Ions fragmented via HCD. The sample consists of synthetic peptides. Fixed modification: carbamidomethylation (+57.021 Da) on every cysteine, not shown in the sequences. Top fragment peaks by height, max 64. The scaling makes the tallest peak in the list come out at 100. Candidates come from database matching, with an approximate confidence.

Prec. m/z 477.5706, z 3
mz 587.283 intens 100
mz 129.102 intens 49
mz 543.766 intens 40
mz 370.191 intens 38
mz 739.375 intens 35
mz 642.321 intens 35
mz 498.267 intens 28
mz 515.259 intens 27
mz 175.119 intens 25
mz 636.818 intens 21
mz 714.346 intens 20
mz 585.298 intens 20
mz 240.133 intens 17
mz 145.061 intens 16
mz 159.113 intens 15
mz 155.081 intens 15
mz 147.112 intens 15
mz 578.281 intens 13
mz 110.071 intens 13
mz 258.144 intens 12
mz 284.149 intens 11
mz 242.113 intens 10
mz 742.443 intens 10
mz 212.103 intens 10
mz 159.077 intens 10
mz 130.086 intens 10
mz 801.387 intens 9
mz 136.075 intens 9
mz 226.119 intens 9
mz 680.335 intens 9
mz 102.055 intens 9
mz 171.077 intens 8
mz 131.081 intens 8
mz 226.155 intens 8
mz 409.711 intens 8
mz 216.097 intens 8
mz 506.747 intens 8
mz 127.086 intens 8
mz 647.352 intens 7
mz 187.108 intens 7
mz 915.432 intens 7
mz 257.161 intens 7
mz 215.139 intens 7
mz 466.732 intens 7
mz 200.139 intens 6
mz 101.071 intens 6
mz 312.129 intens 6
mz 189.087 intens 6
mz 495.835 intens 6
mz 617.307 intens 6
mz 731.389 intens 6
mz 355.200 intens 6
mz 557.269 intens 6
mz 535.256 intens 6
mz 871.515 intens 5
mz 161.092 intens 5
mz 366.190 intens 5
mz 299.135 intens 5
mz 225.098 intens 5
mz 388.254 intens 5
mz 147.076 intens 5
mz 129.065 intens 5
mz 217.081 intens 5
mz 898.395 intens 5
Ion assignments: {"587.283": "y11(2+)", "543.766": "y10(2+)", "515.259": "y9(2+)", "175.119": "y1", "636.818": "y12(2+)", "714.346": "y6-17", "240.133": "b3-18", "145.061": "SG internal", "159.113": "SV-28 internal", "155.081": "GP internal", "578.281": "y11-18(2+)", "258.144": "b3", "242.113": "SGP internal", "212.103": "PN internal", "159.077": "b2", "801.387": "y7-17", "680.335": "y13(2+)", "102.055": "Imm-E", "131.081": "a2", "409.711": "y7(2+)", "506.747": "y9-17(2+)", "127.086": "GP-28 internal", "187.108": "SV internal", "915.432": "y8-17", "466.732": "y8(2+)", "189.087": "SE-28 internal", "617.307": "y5-17", "731.389": "y6", "557.269": "PSESR internal", "535.256": "y10-17(2+)", "366.190": "y6(2+)", "299.135": "PNS internal", "217.081": "SE internal"}
Candidate sequences:
  ASVSGPNSPSESRR | 99%
PTMs: none; Elemental formula: C56H95N21O23; Error: -0.7 ppm; Intensity explained: 55%; Neutral mass: 1429.690 Da